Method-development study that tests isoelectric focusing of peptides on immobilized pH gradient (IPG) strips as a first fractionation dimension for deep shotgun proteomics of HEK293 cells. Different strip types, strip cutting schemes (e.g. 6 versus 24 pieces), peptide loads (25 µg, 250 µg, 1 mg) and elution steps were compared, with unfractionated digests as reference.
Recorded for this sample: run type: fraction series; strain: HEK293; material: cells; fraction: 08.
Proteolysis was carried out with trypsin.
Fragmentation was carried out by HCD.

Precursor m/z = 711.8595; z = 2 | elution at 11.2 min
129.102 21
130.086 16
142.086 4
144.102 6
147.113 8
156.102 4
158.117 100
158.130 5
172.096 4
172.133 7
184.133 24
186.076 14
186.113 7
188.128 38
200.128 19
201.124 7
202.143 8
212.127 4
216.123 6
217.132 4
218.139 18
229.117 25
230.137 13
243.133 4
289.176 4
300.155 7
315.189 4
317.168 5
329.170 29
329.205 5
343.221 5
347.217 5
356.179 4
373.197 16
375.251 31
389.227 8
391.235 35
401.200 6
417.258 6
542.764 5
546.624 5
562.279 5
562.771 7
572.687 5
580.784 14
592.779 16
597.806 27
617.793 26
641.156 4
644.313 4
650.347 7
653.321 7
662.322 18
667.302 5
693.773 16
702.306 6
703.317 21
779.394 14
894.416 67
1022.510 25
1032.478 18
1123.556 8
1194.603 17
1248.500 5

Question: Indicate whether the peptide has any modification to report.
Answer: Yes, list deamidation on N6.

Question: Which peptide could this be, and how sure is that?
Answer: VEATKN(deam)ETSAPFK [99%]

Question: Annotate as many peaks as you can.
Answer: y1 (147.11); y3 (391.24); y6 (650.35); y7 (779.39); y8 (894.42); y9 (1022.51); y10 (1123.56); y10^2 (562.28); y11 (1194.60); y11^2 (597.81); y12^2 (662.32); b2 (229.12); b3 (300.16); b4 (401.20); b10 (1032.48); y1-18 (129.10); y1-17 (130.09); y6-17^2 (317.17); y12-18^2 (653.32); a2 (201.12)

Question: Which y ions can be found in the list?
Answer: y1, y3, y6, y7, y8, y9, y10, y11 and y12.

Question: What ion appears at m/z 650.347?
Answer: The ion y6 accounts for m/z 650.347: the last 6 residues (TSAPFK), charge 1+.